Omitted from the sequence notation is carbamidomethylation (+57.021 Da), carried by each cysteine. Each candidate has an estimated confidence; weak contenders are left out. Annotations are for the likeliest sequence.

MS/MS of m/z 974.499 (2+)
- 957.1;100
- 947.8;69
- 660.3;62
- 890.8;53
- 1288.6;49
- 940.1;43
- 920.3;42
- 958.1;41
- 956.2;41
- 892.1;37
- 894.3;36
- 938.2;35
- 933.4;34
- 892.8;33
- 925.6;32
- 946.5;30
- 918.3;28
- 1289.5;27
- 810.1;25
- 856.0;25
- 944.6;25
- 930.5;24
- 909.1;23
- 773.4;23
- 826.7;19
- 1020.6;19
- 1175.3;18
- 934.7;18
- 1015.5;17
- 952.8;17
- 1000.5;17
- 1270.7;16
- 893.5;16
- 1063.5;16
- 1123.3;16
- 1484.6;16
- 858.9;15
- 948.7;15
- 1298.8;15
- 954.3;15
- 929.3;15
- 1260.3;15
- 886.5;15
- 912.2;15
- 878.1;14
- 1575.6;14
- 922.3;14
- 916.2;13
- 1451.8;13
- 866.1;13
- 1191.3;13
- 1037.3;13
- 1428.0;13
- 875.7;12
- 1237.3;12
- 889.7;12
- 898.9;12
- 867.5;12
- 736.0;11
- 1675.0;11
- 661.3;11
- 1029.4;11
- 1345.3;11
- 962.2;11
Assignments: 660.3 -> y6, 773.4 -> y7 +L, 886.5 -> y8 +I, 1015.5 -> y9 +E, 1298.8 -> y12 +ALV, 933.4 -> b8, 1288.6 -> b11 +EIL, 1270.7 -> b11-H2O, 661.3 -> y6 isotope, 1289.5 -> b11 isotope
ID: EYLDEALVEILGEEVAR
ID confidence: strong, 90%
Modified residues: none; Chemical formula: C86H138N20O31; Residues the ladder does not order: E1-E5, A6-V8, G12-R17

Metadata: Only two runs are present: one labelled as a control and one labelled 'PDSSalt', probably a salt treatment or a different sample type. The proteins had been digested by trypsin. The peptide ions were fragmented by CID. The fragment scans are low resolution (about ±0.5 m/z).